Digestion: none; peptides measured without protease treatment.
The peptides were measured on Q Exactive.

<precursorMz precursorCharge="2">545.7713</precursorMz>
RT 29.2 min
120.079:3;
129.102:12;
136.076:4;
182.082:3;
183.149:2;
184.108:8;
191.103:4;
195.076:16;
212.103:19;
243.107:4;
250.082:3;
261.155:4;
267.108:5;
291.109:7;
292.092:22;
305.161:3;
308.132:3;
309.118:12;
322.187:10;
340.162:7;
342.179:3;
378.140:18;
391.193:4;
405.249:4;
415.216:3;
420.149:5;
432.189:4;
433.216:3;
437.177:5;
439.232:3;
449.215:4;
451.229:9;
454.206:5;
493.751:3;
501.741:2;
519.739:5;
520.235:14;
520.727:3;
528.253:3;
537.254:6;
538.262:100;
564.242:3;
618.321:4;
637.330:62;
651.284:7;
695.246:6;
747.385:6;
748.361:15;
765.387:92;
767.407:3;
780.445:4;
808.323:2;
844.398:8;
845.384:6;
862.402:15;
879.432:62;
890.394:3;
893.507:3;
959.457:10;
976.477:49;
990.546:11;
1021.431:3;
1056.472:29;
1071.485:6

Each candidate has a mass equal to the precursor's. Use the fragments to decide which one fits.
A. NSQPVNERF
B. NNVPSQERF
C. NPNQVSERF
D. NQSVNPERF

Candidate C: NPNQVSERF.

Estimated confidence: 99%
Assigned peaks: 322.187 [y2], 451.229 [y3], 538.262 [y4], 637.330 [y5], 765.387 [y6], 879.432 [y7], 976.477 [y8], 212.103 [b2], 454.206 [b4], 305.161 [y2-NH3], 433.216 [y3-H2O], 747.385 [y6-H2O], 748.361 [y6-NH3], 862.402 [y7-NH3], 959.457 [y8-NH3], 195.076 [b2-NH3], 308.132 [b3-H2O], 309.118 [b3-NH3], 437.177 [b4-NH3], 184.108 [a2], 537.254 [precursor-NH3 2+], 243.107 [internal NQ], 340.162 [internal PNQ], 342.179 [internal NQV], 439.232 [internal PNQV], 120.079 [immonium F]